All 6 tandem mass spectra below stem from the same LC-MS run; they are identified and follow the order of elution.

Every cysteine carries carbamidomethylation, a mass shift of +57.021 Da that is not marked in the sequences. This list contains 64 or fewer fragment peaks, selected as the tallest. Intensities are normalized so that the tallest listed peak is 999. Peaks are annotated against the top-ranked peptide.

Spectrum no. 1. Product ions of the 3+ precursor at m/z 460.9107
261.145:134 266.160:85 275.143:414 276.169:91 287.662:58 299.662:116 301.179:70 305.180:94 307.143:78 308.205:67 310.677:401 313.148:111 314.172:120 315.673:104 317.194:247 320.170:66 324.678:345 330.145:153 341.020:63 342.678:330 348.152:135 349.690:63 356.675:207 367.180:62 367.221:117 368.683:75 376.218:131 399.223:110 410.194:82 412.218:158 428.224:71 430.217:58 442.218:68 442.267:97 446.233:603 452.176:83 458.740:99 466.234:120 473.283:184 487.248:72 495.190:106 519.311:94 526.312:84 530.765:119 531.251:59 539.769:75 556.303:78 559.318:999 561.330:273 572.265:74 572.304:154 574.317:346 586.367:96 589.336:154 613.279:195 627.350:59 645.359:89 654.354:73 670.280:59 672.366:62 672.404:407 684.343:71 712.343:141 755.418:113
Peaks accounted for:
574.32 y6
572.30 b5-NH3
589.34 b5
376.22 y4
314.17 y7-H2O²⁺
305.18 y3
645.36 y7
556.30 y6-H2O
368.68 b6²⁺
672.37 b6-CH4SO
627.35 y7-H2O
287.66 y6²⁺
Sequences that fit:
#1 KIPSYM[Oxidation]APTASAK - 90%
PTMs: oxidation on M6
Mass error: -1.2 ppm
Explained intensity: 15%

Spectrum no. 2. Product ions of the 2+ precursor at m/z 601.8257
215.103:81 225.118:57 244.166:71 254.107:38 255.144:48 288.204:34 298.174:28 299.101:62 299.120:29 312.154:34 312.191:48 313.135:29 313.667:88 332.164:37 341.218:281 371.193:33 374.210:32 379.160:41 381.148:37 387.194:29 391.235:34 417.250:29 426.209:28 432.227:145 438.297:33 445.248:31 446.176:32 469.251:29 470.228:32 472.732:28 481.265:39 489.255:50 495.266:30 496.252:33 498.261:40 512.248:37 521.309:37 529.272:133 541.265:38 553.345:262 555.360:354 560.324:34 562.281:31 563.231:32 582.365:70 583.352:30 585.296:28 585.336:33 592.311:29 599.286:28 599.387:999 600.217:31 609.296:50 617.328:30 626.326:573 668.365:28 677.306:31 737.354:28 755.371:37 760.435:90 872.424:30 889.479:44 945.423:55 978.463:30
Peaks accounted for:
432.23 y4
760.44 y7
215.10 b2
889.48 y8
560.32 y5
445.25 y8²⁺
Sequences that fit:
#1 DVVESIKPGMK - 90%
PTMs: none
Mass error: -0.7 ppm
Explained intensity: 9%

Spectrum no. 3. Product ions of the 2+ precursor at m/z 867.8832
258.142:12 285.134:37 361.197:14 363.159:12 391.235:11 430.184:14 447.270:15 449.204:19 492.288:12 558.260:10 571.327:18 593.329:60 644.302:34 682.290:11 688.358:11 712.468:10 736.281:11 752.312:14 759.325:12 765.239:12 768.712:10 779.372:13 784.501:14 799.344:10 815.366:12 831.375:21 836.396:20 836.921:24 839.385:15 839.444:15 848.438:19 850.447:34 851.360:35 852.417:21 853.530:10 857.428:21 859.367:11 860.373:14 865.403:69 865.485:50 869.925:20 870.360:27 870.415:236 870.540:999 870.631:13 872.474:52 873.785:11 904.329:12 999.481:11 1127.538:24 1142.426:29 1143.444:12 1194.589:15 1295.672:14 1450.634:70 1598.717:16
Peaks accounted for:
1450.63 y11
593.33 y5
285.13 b2
1142.43 b8
1127.54 y9
430.18 b3-H2O
736.28 b5
391.24 y3-H2O
999.48 y8
859.37 parent-NH3²⁺
799.34 y12²⁺
Sequences that fit:
#1 HFYCQYNEPSYVK - 90%
PTMs: only the fixed ones
Mass error: +0.6 ppm
Explained intensity: 12%

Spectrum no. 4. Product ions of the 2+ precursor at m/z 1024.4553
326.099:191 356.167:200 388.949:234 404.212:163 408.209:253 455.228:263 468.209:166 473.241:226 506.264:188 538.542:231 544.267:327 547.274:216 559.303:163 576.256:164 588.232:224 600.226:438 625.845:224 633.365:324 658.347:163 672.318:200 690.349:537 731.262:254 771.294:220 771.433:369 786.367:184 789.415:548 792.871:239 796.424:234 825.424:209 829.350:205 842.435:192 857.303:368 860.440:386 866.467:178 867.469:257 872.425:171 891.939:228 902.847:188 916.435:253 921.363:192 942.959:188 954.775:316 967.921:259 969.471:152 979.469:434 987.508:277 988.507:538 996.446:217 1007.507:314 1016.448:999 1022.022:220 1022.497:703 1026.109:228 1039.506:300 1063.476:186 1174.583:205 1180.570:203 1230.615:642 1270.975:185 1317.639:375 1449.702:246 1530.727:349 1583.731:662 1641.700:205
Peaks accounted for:
1230.62 y11
600.23 b5
1317.64 y12
771.43 y7
857.30 b8-H2O
987.51 y9
967.92 y17²⁺
731.26 b6
408.21 y4
326.10 b3-NH3
658.35 y6
Sequences that fit:
#1 [Acetyl]-ANDQEMSGWTDLLHSSSK - 90%
PTMs: acetylation on the N-terminus
Mass error: +0.4 ppm
Explained intensity: 20%

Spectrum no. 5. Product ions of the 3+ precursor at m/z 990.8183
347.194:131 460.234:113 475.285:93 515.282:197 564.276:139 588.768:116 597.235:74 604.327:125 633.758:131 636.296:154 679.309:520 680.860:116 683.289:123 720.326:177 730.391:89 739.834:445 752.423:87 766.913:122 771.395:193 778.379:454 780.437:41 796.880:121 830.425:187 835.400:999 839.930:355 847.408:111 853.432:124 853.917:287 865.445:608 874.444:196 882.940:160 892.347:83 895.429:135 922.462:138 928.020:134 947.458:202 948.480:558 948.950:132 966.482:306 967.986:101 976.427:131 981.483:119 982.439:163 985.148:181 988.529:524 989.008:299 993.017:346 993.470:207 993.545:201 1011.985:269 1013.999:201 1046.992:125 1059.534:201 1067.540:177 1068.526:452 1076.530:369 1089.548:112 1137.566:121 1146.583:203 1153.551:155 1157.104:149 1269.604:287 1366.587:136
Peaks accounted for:
835.40 y7
948.48 y8
988.53 b10
679.31 y5
778.38 y6
1068.53 b21²⁺
1011.99 b20²⁺
1146.58 b23²⁺
947.46 b19²⁺
1059.53 y9-H2O
874.44 b18-NH3²⁺
830.43 b17-H2O²⁺
985.15 parent-NH3³⁺
882.94 b18²⁺
564.28 y4
796.88 y14-H2O²⁺
1137.57 b23-H2O²⁺
680.86 b14²⁺
1089.55 y20-NH3²⁺
730.39 b15²⁺
Sequences that fit:
#1 GDIHQGPAVLGLAMVAM[Oxidation]SEELGVDM[Oxidation]EIR - 90%
PTMs: oxidation on M17 and oxidation on M25
Mass error: +1.1 ppm
Explained intensity: 42%
Species: Arabidopsis thaliana
Likely interfering peptide: NM[Oxidation]ITGTSQADCAVLIIDSTTGGFEAGISK (3+, m/z 991.81): y5 475.29, y6 604.33, y9 865.45, y11 1067.54, y13 1269.60

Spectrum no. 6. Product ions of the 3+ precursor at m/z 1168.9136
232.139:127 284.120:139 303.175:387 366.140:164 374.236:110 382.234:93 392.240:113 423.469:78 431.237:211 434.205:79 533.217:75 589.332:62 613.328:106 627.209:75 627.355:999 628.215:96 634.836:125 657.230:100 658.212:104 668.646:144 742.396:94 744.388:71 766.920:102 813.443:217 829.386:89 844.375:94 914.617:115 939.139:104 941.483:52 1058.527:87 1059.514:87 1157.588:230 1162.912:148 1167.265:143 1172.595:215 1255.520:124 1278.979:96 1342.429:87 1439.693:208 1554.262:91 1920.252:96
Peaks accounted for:
627.36 y6
303.18 y3
1157.59 y10
813.44 y7
431.24 y4
1162.91 parent-H2O³⁺
232.14 y2
744.39 b7
941.48 y8
Sequences that fit:
#1 FLLPASDCEFTIDLLLEELQTDQWPVQAGR - 90%
PTMs: only the fixed ones
Mass error: -2.7 ppm
Explained intensity: 41%

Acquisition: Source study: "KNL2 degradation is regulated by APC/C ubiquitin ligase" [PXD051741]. The sample was obtained from Arabidopsis thaliana. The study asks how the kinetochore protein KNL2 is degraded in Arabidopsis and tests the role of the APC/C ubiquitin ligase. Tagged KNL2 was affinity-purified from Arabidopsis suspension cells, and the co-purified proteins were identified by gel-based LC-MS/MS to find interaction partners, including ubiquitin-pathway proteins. Protein digestion was performed with trypsin. Analysis was carried out on maXis.